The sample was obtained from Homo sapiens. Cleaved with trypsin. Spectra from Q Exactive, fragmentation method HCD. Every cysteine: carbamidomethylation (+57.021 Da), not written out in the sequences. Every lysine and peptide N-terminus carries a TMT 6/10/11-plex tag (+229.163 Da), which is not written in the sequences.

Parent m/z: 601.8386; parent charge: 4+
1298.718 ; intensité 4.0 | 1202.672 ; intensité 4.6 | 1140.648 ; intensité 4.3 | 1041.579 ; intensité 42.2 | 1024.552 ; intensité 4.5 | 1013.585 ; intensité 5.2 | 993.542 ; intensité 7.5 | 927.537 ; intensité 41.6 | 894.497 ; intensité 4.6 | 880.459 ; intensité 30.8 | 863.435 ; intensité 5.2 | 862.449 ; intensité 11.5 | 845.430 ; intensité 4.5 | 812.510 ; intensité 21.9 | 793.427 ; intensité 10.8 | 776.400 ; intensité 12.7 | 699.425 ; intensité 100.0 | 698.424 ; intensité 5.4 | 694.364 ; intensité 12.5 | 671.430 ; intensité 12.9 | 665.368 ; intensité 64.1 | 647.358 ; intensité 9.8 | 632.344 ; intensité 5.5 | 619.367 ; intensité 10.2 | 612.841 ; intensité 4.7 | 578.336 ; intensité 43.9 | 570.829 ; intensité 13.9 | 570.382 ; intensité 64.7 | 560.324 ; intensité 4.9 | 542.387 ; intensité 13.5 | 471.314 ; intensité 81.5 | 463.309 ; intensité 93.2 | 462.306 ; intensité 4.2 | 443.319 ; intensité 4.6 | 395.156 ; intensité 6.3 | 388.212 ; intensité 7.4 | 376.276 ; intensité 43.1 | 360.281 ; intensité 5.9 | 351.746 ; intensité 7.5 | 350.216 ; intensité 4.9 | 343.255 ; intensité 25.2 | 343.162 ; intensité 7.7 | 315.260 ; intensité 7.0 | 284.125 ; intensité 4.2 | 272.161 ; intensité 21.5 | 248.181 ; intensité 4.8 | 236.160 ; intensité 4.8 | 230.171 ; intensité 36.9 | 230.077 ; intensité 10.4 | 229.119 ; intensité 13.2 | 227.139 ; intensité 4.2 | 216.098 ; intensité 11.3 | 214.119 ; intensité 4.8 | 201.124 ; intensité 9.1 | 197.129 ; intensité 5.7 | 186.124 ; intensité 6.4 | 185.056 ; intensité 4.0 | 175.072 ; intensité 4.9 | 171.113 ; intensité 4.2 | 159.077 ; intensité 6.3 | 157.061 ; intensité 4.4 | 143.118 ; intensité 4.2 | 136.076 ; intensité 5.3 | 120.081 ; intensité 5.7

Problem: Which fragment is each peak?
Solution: 376.28 y1; 463.31 y2; 578.34 y3; 665.37 y4; 793.43 y5; 880.46 y6; 993.54 y7; 343.26 b1; 471.31 b2; 570.38 b3; 699.43 b4; 812.51 b5; 927.54 b6; 1041.58 b7; 1140.65 b8; 1298.72 b10; 560.32 y3-18; 647.36 y4-18; 776.40 y5-17; 388.21 y5-18^2+; 862.45 y6-18; 863.44 y6-17; 1024.55 b7-17; 315.26 a1; 443.32 a2; 542.39 a3; 671.43 a4; 1013.59 a7; 1202.67 precursor^2+; 143.12 internal GL-28; 159.08 internal TG; 171.11 internal GL; 186.12 internal NV-28; 201.12 internal VT; 214.12 internal NV; 216.10 internal SQ; 229.12 internal VE; 230.08 internal DN; 272.16 internal TGL; 343.16 internal LDN; 230.17 tag ion

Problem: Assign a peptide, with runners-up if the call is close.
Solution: LQVELDNVTGLLSQSDSK, probability 0.99

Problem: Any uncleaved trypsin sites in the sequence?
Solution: Zero.

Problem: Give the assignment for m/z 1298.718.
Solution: The peak at m/z 1298.718 is the ion b10, which here means the first 10 residues (LQVELDNVTG), charge 1+.

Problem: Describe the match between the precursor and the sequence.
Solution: m/z calculated: 601.8388. Resulting error: -0.4 ppm.